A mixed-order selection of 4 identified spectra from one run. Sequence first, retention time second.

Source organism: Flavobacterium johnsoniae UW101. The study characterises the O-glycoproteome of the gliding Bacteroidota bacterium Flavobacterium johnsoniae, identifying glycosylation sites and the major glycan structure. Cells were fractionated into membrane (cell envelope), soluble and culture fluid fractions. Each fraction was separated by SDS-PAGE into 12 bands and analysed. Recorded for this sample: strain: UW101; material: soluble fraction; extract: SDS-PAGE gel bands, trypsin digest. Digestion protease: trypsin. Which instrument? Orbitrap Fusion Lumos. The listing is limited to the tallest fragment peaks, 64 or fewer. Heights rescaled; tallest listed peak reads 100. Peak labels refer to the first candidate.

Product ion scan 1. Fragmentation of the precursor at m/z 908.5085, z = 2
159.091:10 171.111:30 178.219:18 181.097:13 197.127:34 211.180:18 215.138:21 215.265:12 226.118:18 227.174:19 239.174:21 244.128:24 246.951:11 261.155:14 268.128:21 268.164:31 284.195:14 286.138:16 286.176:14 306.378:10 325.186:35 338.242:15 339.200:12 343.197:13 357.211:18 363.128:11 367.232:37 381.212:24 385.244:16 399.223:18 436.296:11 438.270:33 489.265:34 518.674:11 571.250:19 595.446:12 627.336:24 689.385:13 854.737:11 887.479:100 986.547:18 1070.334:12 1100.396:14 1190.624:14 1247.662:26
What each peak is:
ion	m/z
y2 +NK	261.155
y4 +LN(+0.98)	489.265
y6 +SI	689.385
y8 +PT	887.479
y9 +V	986.547
y11 +GF	1190.624
y12 +G	1247.662
b2 +AV	171.111
b3 +I	284.195
b4 +T	385.244
y2-NH3	244.128
b4-H2O	367.232
b5-H2O	438.270
int(VP)	197.127
int(IT)	215.138
int(IL)	227.174
int(PTS-H2O)	268.128
int(ITA-H2O)	268.164
int(PTS)	286.138
int(ITA)	286.176
int(TAIG)	343.197
int(PTSI)	399.223
int(PTSILN(+0.98))	627.336
First choice: AVITAIGGFVPTSILN(+0.98)NK
Conf.: 95%
Other contenders: none
tR = 44.0 min

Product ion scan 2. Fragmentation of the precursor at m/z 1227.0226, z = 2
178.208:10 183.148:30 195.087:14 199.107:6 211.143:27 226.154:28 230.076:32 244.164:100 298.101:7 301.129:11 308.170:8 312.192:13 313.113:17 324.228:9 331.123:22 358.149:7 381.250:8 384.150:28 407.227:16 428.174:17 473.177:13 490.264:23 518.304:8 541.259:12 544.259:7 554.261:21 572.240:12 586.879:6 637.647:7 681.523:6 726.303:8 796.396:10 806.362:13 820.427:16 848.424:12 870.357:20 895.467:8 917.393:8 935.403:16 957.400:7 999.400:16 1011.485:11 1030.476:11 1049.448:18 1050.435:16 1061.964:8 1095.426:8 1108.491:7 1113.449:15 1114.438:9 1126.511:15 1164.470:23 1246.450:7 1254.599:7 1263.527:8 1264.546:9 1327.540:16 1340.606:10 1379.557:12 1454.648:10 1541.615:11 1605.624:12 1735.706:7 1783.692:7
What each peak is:
ion	m/z
y2 +PK	244.164
y3 +Y	407.227
y4 +M(+15.99)	554.261
y6 +GD	726.303
y8 +GS	870.357
y9 +E	999.400
y10 +N	1113.449
y12 +VN(+0.98)	1327.540
y14 +YD	1605.624
y19²⁺	1061.964
b2 +ND	230.076
b3 +T	331.123
b4 +P	428.174
b5 +I	541.259
b8 +IGH	848.424
b9 +Y	1011.485
b10 +D	1126.511
b12 +VN(+0.98)	1340.606
b13 +N	1454.648
y2-H2O	226.154
y4-CH4SO	490.264
y8-CH4SO	806.362
y9-CH4SO	935.403
y10-CH4SO	1049.448
y10-H2O	1095.426
y11-CH4SO	1164.470
y16-CH4SO	1735.706
b3-H2O	313.113
b10-H2O	1108.491
a8	820.427
int(PI-CO)	183.148
int(GH)	195.087
int(TP)	199.107
int(PI)	211.143
int(HY)	301.129
int(IGH)	308.170
int(TPI)	312.192
int(PII)	324.228
int(GHY)	358.149
int(PIIG)	381.250
int(GHYD)	473.177
int(PIIGH)	518.304
First choice: NDTPIIGHYDVN(+0.98)NEGSGDM(+15.99)YPK
Conf.: 90%
Other contenders: NDTPIIGHYDVNN(+0.98)EGSGDM(+15.99)YPK (prob. 5%)
The peaks do not settle the modification site.
tR = 30.9 min

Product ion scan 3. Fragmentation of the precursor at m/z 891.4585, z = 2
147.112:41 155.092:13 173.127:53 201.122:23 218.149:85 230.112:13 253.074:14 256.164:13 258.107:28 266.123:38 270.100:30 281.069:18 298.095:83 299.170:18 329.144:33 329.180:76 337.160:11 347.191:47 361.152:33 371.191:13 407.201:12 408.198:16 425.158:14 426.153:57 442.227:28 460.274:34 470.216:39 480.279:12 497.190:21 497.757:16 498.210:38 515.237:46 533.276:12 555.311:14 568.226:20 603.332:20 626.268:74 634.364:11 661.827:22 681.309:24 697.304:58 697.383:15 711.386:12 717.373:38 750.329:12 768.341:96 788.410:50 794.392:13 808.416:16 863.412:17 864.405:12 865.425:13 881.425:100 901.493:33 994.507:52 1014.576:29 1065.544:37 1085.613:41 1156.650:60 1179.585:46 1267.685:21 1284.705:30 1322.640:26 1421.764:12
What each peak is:
ion	m/z
y1 +K	147.112
y2 +A	218.149
y3 +E	347.191
y4 +I	460.274
y5 +E(+14.02)	603.332
y6 +N	717.373
y7 +A	788.410
y8 +L	901.493
y9 +L	1014.576
y10 +A	1085.613
y11 +A	1156.650
y12 +Q	1284.705
y13 +H	1421.764
y13²⁺	711.386
b2 +TV	201.122
b3 +C(+57.02)	361.152
b4 +H	498.210
b5 +Q	626.268
b6 +A	697.304
b7 +A	768.341
b8 +L	881.425
b9 +L	994.507
b9²⁺	497.757
b10 +A	1065.544
b10²⁺	533.276
b11 +N	1179.585
b12 +E(+14.02)	1322.640
b12²⁺	661.827
y3-H2O	329.180
y12-NH3	1267.685
b7-H2O	750.329
b8-H2O	863.412
b8-NH3	864.405
a2	173.127
a4	470.216
int(NE(+14.02)-CO)	230.112
int(AAL)	256.164
int(NE(+14.02))	258.107
int(HQ)	266.123
int(C(+57.02)H-CO)	270.100
int(C(+57.02)H)	298.095
int(LAN)	299.170
int(ANE(+14.02))	329.144
int(HQA)	337.160
int(NE(+14.02)I)	371.191
int(HQAA)	408.198
int(C(+57.02)HQ)	426.153
int(LANE(+14.02))	442.227
int(C(+57.02)HQA)	497.190
First choice: TVC(+57.02)HQAALLANE(+14.02)IEAK
Conf.: 90%
Other contenders: none
tR = 32.1 min

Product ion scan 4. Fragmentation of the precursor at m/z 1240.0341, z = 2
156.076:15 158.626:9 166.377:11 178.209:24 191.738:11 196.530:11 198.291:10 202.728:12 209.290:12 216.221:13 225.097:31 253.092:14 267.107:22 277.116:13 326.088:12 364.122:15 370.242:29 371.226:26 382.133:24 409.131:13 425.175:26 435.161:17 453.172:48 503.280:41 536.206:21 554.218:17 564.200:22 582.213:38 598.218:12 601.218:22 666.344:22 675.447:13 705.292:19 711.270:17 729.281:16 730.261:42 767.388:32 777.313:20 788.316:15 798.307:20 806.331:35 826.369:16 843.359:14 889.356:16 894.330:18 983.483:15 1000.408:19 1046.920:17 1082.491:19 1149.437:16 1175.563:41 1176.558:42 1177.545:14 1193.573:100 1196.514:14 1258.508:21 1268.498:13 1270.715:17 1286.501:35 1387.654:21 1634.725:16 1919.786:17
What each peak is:
ion	m/z
y4	503.280
y5 +Y	666.344
y6 +T	767.388
y10	1193.573
y12 +GH	1387.654
y18²⁺	1082.491
b4	453.172
b5 +E	582.213
b6 +F	729.281
b10	1149.437
b11 +H	1286.501
b14²⁺ +PNN	806.331
y3-H2O	370.242
y3-NH3	371.226
y10-H2O	1175.563
y10-NH3	1176.558
b4-H2O	435.161
b5-H2O	564.200
b6-H2O	711.270
b7-H2O	798.307
b11-H2O	1268.498
a4	425.175
a5	554.218
a11	1258.508
int(N(+0.98)H-CO)	225.097
int(N(+0.98)H)	253.092
int(HE)	267.107
int(EF)	277.116
int(EN(+0.98)H-H2O)	364.122
int(EN(+0.98)H)	382.133
First choice: AEN(+0.98)HEFSFEGHPNNTTYDQLK
Conf.: 95%
Other contenders: none
tR = 28.3 min